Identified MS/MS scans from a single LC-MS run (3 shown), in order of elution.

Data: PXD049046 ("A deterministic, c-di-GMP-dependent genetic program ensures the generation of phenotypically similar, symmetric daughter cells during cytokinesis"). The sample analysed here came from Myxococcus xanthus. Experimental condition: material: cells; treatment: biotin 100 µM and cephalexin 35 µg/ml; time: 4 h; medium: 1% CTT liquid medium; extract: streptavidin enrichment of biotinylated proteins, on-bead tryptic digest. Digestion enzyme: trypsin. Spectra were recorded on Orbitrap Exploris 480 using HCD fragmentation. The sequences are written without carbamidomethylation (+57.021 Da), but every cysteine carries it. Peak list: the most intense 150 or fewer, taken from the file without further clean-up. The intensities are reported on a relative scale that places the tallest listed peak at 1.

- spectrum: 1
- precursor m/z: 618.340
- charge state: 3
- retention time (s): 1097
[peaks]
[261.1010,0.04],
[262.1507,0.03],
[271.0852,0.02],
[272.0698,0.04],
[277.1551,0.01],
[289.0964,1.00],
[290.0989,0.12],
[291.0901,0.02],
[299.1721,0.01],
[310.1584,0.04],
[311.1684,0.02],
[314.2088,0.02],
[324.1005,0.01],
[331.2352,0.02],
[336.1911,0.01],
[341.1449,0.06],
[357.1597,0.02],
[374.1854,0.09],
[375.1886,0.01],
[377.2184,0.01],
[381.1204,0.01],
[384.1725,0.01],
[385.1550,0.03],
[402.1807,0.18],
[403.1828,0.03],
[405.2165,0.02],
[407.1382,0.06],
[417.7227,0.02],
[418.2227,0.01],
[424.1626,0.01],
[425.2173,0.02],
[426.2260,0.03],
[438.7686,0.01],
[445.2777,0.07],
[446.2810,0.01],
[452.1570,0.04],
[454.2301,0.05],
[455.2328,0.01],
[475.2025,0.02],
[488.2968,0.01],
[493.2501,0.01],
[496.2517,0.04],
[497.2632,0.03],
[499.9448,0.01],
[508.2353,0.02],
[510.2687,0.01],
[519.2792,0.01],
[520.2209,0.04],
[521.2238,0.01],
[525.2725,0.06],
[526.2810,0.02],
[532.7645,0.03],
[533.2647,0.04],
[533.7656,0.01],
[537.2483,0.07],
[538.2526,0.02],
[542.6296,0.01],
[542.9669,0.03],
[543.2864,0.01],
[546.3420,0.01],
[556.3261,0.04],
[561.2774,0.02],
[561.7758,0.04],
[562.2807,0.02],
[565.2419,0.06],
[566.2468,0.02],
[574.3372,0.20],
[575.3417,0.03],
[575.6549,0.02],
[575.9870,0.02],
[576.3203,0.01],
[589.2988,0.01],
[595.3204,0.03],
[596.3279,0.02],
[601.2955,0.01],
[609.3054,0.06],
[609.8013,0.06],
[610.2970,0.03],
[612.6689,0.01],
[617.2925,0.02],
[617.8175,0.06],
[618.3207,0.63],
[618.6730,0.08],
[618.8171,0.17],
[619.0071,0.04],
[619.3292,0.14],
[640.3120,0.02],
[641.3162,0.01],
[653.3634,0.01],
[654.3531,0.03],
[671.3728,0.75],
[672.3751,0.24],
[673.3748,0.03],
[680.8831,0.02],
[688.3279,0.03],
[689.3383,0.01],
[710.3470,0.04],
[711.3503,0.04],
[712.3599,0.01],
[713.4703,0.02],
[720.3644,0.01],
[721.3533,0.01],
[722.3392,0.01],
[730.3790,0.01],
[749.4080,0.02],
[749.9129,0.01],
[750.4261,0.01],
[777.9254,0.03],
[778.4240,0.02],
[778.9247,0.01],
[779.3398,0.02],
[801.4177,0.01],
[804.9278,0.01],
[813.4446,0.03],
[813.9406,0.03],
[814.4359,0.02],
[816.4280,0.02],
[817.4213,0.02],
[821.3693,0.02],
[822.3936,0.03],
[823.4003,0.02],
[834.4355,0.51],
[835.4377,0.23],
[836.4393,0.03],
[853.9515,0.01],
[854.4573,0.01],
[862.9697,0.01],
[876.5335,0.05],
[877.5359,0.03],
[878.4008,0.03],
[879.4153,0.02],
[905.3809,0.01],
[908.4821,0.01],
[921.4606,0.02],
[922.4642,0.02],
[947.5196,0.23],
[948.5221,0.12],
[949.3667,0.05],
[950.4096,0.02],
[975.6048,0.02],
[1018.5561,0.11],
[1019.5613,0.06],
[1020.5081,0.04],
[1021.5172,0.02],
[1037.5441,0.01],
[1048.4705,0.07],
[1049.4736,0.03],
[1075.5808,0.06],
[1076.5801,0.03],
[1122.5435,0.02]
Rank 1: GAVAGHNDGVVYIRPSIK
Reliability: good
Modifications: none | Protein's organism: Myxococcus xanthus | Neutral mass: 1851.998 Da | Order not fixed by the main ion series: G1-A2, N7-G9, I13-I17
Assignments: b(4) 299.17; y(7)++ 438.77; y(8)++ 488.30; b(6) 493.25; y(15)+++ 542.63; y(15)+++ isotope 542.97; b(12)-H2O++ 561.78; b(12)-H2O++ isotope 562.28; y(16)+++ 575.65; y(16)+++ isotope 575.99; y(16)+++ 2nd isotope 576.32; precursor-NH3+++ 612.67; y(12)++ 680.88; y(6) 713.47; y(13)++ 749.41; y(13)++ isotope 749.91; y(14)++ 777.93; y(14)++ isotope 778.42; y(14)++ 2nd isotope 778.92; b(9) 779.34; y(15)-NH3++ 804.93; y(15)++ 813.44; y(15)++ isotope 813.94; y(15)++ 2nd isotope 814.44; b(17)++ 853.95; b(17)++ isotope 854.46; y(16)++ 862.97; y(7) 876.53; y(7) isotope 877.54; b(10) 878.40; y(8) 975.60; b(12)-H2O 1122.54
Apparently also in the isolation window: CGALYPENLAK, charge 2, m/z 618.31; its peaks: b(3) 289.10; y(3) 331.24; b(4) 402.18; y(4) 445.28; b(5) 565.24; y(6) 671.37; y(7) 834.44; b(8) 905.38; y(8) 947.52; y(9) 1018.56; y(10) 1075.58

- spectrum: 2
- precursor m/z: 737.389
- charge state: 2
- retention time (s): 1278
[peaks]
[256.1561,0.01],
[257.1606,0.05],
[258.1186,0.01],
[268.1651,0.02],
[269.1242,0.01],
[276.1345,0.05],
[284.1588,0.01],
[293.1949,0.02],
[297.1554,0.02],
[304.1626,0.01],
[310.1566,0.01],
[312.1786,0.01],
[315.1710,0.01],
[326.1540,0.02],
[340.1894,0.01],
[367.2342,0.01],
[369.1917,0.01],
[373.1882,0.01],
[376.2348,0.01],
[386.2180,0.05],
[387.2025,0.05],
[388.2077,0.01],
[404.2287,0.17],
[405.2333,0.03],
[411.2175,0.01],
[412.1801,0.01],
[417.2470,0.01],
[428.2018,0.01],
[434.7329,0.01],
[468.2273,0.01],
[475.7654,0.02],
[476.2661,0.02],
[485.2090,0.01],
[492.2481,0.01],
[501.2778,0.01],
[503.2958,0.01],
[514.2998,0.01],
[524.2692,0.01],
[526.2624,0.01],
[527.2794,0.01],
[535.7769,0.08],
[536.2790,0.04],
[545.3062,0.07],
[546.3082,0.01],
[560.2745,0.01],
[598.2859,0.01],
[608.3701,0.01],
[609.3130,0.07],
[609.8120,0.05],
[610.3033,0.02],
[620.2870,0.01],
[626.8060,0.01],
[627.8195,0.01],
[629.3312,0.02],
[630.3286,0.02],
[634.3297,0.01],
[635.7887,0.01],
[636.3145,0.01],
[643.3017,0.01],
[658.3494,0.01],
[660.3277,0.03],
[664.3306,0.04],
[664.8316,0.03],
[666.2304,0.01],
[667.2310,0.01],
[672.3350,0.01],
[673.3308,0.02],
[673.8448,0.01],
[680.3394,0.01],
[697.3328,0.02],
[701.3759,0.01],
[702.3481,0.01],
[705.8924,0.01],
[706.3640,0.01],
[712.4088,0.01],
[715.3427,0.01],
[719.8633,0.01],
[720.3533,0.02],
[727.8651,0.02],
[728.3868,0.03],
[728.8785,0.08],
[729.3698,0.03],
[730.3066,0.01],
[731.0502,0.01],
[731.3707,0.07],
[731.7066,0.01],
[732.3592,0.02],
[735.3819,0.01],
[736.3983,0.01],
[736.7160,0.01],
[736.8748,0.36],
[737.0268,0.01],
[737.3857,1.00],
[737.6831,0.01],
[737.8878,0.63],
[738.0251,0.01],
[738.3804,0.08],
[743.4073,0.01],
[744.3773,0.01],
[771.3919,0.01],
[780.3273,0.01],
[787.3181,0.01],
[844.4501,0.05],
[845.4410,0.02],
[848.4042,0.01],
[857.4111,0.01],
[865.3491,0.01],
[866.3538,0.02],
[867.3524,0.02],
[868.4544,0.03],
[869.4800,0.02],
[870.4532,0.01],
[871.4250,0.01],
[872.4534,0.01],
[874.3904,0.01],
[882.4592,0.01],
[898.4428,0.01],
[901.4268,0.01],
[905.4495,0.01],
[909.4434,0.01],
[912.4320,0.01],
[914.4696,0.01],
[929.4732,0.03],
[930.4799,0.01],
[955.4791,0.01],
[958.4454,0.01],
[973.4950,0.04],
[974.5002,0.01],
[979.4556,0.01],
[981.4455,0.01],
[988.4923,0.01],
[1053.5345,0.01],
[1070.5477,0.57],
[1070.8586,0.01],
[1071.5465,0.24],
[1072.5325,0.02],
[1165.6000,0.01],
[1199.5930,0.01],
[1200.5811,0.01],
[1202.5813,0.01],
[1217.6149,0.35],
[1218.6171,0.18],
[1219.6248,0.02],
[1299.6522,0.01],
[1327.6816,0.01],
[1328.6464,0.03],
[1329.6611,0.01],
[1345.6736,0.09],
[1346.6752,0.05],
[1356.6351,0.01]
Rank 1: KQFPELADQLER
Reliability: firm
Modifications: none | Neutral mass: 1472.763 Da | Order not fixed by the main ion series: none
Assignments: b(2) 257.16; internal QF 276.13; y(2) 304.16; internal PEL 340.19; internal QFP 373.19; a(3) 376.23; b(3)-H2O 386.22; b(3)-NH3 387.20; b(3)-NH3 isotope 388.21; b(3) 404.23; b(3) isotope 405.23; y(3) 417.25; b(4) 501.28; y(9)++ 535.78; y(9)++ isotope 536.28; y(4) 545.31; y(4) isotope 546.31; y(10)++ 609.31; y(10)++ isotope 609.81; b(5) 630.33; y(5)-NH3 643.30; y(5) 660.33; y(11)-H2O++ 664.33; y(11)-H2O++ isotope 664.83; y(11)++ 673.33; precursor-H2O++ 728.39; precursor-NH3++ 728.88; y(6) 731.37; precursor++ 737.39; precursor++ isotope 737.89; b(6) 743.41; y(7) 844.45; b(8)-NH3 912.43; b(8) 929.47; b(8) isotope 930.48; y(8)-H2O 955.48; y(8) 973.50; y(8) isotope 974.50; y(9)-NH3 1053.53; y(9) 1070.55; y(9) isotope 1071.55; y(10)-H2O 1199.59; y(10)-NH3 1200.58; y(10) 1217.61; y(10) isotope 1218.62; y(10) 2nd isotope 1219.62; b(11) 1299.65; y(11)-H2O 1327.68; y(11)-NH3 1328.65; y(11)-NH3 isotope 1329.66; y(11) 1345.67; y(11) isotope 1346.68

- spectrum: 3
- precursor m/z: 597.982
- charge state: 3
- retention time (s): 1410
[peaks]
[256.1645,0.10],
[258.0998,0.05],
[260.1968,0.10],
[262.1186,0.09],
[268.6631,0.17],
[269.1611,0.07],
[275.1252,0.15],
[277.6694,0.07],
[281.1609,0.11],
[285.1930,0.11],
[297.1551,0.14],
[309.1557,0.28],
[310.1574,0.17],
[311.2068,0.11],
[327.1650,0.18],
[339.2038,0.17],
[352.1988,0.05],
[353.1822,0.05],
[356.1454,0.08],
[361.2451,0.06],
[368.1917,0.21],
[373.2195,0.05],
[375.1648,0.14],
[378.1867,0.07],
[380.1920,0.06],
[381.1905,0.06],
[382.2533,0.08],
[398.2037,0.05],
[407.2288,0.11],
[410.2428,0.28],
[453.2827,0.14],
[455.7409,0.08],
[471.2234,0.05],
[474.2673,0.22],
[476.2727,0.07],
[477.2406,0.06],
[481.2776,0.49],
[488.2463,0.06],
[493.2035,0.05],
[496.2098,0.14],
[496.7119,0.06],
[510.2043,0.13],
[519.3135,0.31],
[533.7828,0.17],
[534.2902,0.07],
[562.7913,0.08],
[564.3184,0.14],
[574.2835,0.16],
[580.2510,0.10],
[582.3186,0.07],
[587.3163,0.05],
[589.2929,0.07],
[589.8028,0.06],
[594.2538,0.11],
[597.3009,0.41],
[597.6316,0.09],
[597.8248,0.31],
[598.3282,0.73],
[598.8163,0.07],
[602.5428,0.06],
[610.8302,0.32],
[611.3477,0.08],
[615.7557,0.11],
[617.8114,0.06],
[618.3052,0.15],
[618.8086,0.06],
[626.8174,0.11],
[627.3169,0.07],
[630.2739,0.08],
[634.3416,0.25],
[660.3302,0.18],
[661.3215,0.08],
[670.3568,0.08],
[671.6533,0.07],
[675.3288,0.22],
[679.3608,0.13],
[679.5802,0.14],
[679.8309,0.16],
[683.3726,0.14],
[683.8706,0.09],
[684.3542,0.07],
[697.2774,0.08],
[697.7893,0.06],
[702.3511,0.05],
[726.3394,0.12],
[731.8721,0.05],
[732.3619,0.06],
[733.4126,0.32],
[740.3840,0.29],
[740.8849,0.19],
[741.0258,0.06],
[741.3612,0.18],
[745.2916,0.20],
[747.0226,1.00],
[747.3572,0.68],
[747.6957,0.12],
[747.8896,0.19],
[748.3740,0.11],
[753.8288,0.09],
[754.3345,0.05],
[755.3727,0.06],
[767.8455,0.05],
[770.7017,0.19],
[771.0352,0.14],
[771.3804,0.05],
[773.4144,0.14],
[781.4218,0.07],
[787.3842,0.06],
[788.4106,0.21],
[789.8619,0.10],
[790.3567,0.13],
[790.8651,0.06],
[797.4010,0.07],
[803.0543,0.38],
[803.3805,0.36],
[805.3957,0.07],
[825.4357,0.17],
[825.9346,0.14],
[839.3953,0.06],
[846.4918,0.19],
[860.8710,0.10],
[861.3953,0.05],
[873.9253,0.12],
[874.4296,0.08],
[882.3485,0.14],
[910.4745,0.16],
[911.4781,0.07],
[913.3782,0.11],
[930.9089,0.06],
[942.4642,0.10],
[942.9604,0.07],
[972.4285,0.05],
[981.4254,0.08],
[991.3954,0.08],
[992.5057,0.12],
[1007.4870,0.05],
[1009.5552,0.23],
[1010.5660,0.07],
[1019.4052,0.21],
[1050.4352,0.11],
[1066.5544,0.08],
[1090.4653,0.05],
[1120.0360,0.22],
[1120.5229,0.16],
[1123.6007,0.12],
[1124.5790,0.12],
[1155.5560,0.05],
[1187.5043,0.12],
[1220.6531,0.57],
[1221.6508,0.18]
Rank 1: AAGLNLQDVHLADTPTR
Reliability: firm
Modifications: none | Protein's organism: Myxococcus xanthus | Neutral mass: 1790.924 Da | Order not fixed by the main ion series: G3-L4, N5-L6, P15-R17
Assignments: y(3) 373.22; y(8)++ 455.74; y(4) 474.27; y(10)++ 562.79; y(5) 589.29; y(11)-H2O++ 617.81; y(11)-NH3++ 618.31; y(11)-NH3++ isotope 618.81; y(11)++ 626.82; y(11)++ isotope 627.32; y(6) 660.33; y(13)-NH3++ 731.87; y(13)++ 740.38; y(13)++ isotope 740.88; y(7) 773.41; y(14)-NH3++ 788.41; y(15)++ 825.44; y(15)++ isotope 825.93; y(8) 910.47; y(8) isotope 911.48; y(9)-NH3 992.51; y(9) 1009.56; y(9) isotope 1010.57; y(10) 1124.58